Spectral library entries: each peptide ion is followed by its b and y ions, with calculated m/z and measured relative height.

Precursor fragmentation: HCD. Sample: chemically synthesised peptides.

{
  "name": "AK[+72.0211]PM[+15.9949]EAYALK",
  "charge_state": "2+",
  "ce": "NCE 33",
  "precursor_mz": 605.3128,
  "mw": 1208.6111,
  "mz_array": [147.113, 272.160, 331.234, 369.213, 494.297, 565.334, 694.377, 879.392],
  "intensity_array": [92, 20, 7, 7, 51, 100, 69, 10],
  "annotation": ["y1", "b2", "y3", "b3", "y4", "y5", "y6", "b7"]
}

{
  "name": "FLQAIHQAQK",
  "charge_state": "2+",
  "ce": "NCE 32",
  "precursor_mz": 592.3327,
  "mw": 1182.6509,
  "mz_array": [147.113, 261.160, 275.171, 306.167, 346.208, 362.709, 389.218, 398.227, 460.255, 462.257, 474.267, 518.799, 573.340, 611.326, 710.398, 724.410, 795.447, 838.457, 909.494, 923.506, 1036.590, 1037.553],
  "intensity_array": [26, 42, 9, 10, 28, 3, 43, 4, 29, 24, 38, 26, 3, 95, 8, 53, 100, 5, 14, 69, 11, 7],
  "annotation": ["y1", "b2", "y2", "y5^2", "y3", "y6^2", "b3", "y7^2", "b4", "y8^2", "y4", "y9^2", "b5", "y5", "b6", "y6", "y7", "b7", "b8", "y8", "y9", "b9"]
}

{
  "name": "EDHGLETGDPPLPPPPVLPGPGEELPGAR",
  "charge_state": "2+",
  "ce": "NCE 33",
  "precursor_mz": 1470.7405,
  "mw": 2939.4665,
  "mz_array": [175.119, 840.459, 954.380, 994.054, 1079.548, 1261.570, 1582.859, 1679.911, 1987.101],
  "intensity_array": [25, 25, 100, 29, 51, 22, 38, 62, 36],
  "annotation": ["y1", "y17^2", "b9", "y20^2", "y11", "b12", "y16", "y17", "y20"]
}

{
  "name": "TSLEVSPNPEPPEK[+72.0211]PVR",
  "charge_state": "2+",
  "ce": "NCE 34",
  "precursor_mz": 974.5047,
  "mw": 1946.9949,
  "mz_array": [175.119, 189.087, 302.171, 371.240, 431.214, 512.277, 530.282, 560.803, 571.356, 666.351, 797.452, 894.504, 1023.547, 1120.600, 1234.643, 1331.695, 1418.727, 1517.796],
  "intensity_array": [10, 6, 7, 12, 19, 5, 6, 4, 13, 2, 5, 100, 3, 47, 7, 84, 34, 10],
  "annotation": ["y1", "b2", "b3", "y3", "b4", "y8^2", "b5", "y9^2", "y4", "y11^2", "y6", "y7", "y8", "y9", "y10", "y11", "y12", "y13"]
}

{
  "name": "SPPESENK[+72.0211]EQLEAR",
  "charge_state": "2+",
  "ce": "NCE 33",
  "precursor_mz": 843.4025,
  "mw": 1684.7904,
  "mz_array": [175.119, 185.092, 246.156, 282.145, 375.199, 488.283, 616.341, 745.384, 751.360, 799.886, 945.500, 1059.543, 1188.585, 1275.618, 1404.660, 1501.713],
  "intensity_array": [44, 33, 21, 12, 10, 13, 11, 20, 15, 57, 10, 18, 10, 34, 17, 100],
  "annotation": ["y1", "b2", "y2", "b3", "y3", "y4", "y5", "y6", "y12^2", "y13^2", "y7", "y8", "y9", "y10", "y11", "y12"]
}

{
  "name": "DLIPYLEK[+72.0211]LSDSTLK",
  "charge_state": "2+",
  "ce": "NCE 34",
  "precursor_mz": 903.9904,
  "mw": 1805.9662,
  "mz_array": [147.113, 229.118, 260.197, 342.202, 361.245, 448.277, 563.304, 650.336, 733.393, 763.420, 963.536, 1092.578, 1205.662, 1368.726, 1465.778],
  "intensity_array": [25, 81, 33, 6, 8, 20, 10, 45, 43, 34, 40, 44, 62, 27, 100],
  "annotation": ["y1", "b2", "y2", "b3", "y3", "y4", "y5", "y6", "y12^2", "y7", "y8", "y9", "y10", "y11", "y12"]
}

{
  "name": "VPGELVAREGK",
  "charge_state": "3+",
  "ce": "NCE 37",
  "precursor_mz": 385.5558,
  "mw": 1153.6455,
  "mz_array": [147.113, 197.128, 204.134, 254.150, 280.661, 330.195, 333.177, 386.737, 451.259, 479.769, 489.278, 496.277, 528.296, 560.315, 659.383, 772.468, 901.510, 958.532],
  "intensity_array": [6, 7, 12, 2, 1, 10, 5, 11, 3, 14, 11, 1, 4, 94, 100, 57, 13, 51],
  "annotation": ["y1", "b2", "y2", "b3", "y5^2", "y6^2", "y3", "y7^2", "y8^2", "y9^2", "y4", "b5", "y10^2", "y5", "y6", "y7", "y8", "y9"]
}

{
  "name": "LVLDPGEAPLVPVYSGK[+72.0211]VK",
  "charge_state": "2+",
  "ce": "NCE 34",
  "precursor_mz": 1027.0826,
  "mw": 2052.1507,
  "mz_array": [147.113, 213.160, 326.244, 441.271, 446.297, 503.319, 590.351, 724.388, 753.414, 795.425, 806.951, 852.483, 892.477, 949.535, 1048.604, 1104.630, 1161.688, 1258.741, 1329.778, 1458.820, 1515.842, 1612.895],
  "intensity_array": [4, 32, 4, 7, 2, 6, 12, 4, 11, 8, 4, 2, 2, 100, 12, 2, 3, 61, 16, 3, 2, 14],
  "annotation": ["y1", "b2", "b3", "b4", "y3", "y4", "y5", "b7", "y6", "b8", "y15^2", "y7", "b9", "y8", "y9", "b11", "y10", "y11", "y12", "y13", "y14", "y15"]
}

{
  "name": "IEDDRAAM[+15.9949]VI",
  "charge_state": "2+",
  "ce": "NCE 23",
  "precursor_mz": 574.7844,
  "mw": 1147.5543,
  "mz_array": [132.102, 231.170, 243.134, 358.161, 378.206, 449.243, 459.703, 509.237, 629.289, 700.326, 771.363, 791.408, 906.435, 918.399, 1017.467, 1035.478],
  "intensity_array": [7, 29, 24, 2, 5, 2, 100, 46, 4, 4, 15, 4, 36, 62, 26, 15],
  "annotation": ["y1", "y2", "b2", "b3", "y3", "y4", "b8^2", "b9^2", "b5", "b6", "b7", "y7", "y8", "b8", "b9", "y9"]
}

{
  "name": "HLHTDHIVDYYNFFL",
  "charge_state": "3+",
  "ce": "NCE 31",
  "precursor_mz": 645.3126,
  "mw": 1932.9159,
  "mz_array": [132.102, 245.132, 251.150, 279.170, 371.175, 388.209, 427.717, 477.251, 534.765, 604.284, 616.296, 697.828, 723.340, 741.343, 754.849, 828.384, 854.427, 953.495, 1068.522, 1231.585, 1394.649, 1508.692],
  "intensity_array": [16, 1, 23, 40, 7, 2, 10, 10, 62, 6, 71, 32, 2, 16, 100, 22, 8, 9, 7, 5, 3, 2],
  "annotation": ["y1", "b4^2", "b2", "y2", "b6^2", "b3", "b7^2", "b8^2", "b9^2", "b5", "b10^2", "b11^2", "y11^2", "b6", "b12^2", "b13^2", "b7", "b8", "b9", "b10", "b11", "b12"]
}

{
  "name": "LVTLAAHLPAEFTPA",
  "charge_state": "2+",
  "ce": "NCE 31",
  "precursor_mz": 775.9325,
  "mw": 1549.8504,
  "mz_array": [187.108, 213.160, 288.155, 314.207, 498.329, 558.824, 569.366, 682.882, 706.425, 819.509, 987.599, 1116.641, 1263.710, 1364.757],
  "intensity_array": [100, 7, 8, 3, 2, 2, 2, 1, 15, 33, 3, 11, 7, 10],
  "annotation": ["y2", "b2", "y3", "b3", "b5", "b11^2", "b6", "b13^2", "b7", "b8", "b10", "b11", "b12", "b13"]
}

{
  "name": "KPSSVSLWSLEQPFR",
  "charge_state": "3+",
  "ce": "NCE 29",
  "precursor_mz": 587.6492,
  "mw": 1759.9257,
  "mz_array": [175.119, 210.124, 226.155, 322.187, 338.674, 395.216, 400.219, 419.240, 438.732, 443.245, 486.761, 499.287, 531.772, 543.303, 547.299, 586.320, 588.314, 676.341, 699.404, 789.425, 876.457, 885.483, 972.515, 1062.537, 1085.599, 1214.642],
  "intensity_array": [14, 10, 3, 6, 2, 4, 2, 77, 2, 5, 5, 8, 4, 2, 60, 19, 3, 100, 75, 45, 81, 21, 26, 11, 7, 5],
  "annotation": ["y1", "y3^2", "b2", "y2", "y5^2", "y6^2", "b4", "y3", "y7^2", "b8^2", "b9^2", "b5", "y8^2", "b10^2", "y4", "b6", "y9^2", "y5", "b7", "y6", "y7", "b8", "b9", "y8", "b10", "b11"]
}

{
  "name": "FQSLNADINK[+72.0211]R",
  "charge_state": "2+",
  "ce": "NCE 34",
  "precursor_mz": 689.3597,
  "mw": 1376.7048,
  "mz_array": [175.119, 276.134, 363.166, 375.235, 489.278, 602.362, 717.389, 788.426, 902.469, 1015.553, 1102.585],
  "intensity_array": [17, 36, 17, 5, 12, 32, 28, 28, 56, 27, 100],
  "annotation": ["y1", "b2", "b3", "y2", "y3", "y4", "y5", "y6", "y7", "y8", "y9"]
}

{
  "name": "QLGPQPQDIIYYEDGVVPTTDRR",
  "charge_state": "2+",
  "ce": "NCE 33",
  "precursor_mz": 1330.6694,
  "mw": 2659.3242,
  "mz_array": [175.119, 242.150, 299.171, 331.220, 396.224, 446.247, 524.283, 745.395, 844.464, 864.421, 898.963, 977.505, 1000.553, 1069.032, 1115.580, 1181.587, 1210.098, 1570.750, 1660.785],
  "intensity_array": [56, 9, 6, 100, 28, 5, 13, 11, 24, 9, 53, 6, 83, 29, 8, 10, 30, 6, 6],
  "annotation": ["y1", "b2", "b3", "y2", "b4", "y3", "b5", "y6", "y7", "b8", "y15^2", "b9", "y9", "y18^2", "y10", "y20^2", "y21^2", "y13", "b14"]
}